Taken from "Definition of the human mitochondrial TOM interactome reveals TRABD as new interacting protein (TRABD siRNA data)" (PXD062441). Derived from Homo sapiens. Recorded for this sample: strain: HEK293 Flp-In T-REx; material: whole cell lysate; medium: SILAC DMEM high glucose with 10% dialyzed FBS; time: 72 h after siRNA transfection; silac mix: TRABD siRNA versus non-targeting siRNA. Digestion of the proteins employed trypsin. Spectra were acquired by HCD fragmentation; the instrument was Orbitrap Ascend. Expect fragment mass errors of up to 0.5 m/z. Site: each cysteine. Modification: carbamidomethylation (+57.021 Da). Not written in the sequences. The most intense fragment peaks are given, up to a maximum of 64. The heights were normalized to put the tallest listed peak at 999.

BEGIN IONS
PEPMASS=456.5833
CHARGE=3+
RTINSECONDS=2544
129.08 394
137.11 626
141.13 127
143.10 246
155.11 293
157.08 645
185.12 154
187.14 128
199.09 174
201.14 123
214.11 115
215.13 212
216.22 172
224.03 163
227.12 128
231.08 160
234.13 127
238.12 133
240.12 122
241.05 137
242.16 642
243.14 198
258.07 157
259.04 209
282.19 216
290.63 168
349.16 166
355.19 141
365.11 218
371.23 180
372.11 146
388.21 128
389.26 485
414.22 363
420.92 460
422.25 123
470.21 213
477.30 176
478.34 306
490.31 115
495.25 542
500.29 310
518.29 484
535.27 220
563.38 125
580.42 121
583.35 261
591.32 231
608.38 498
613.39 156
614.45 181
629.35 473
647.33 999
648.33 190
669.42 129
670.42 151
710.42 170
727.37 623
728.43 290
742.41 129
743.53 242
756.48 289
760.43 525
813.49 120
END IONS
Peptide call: TK[+8.0142]EQILEEFSK[+8.0142]
Match confidence: 99%
Modifications: a heavy SILAC label on K2 and a heavy SILAC label on K11 | Formula: C48[13C]12H98N10[15N]4O21 | Monoisotopic mass: 1366.7315 Da | Explained intensity: 35% | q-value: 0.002 | From protein: Heterogeneous nuclear ribonucleoprotein Q (SYNCRIP, O60506) | Species: Homo sapiens | Precursor neutral mass: 1366.728 Da
Fragment matches: 155.11 -> y1, 242.16 -> y2, 389.26 -> y3, 518.29 -> y4, 647.33 -> y5, 760.43 -> y6, 238.12 -> b2, 495.25 -> b4, 608.38 -> b5, 490.31 -> b8++, 137.11 -> y1-H2O, 371.23 -> y3-H2O, 477.30 -> b4-H2O, 648.33 -> y5 M+1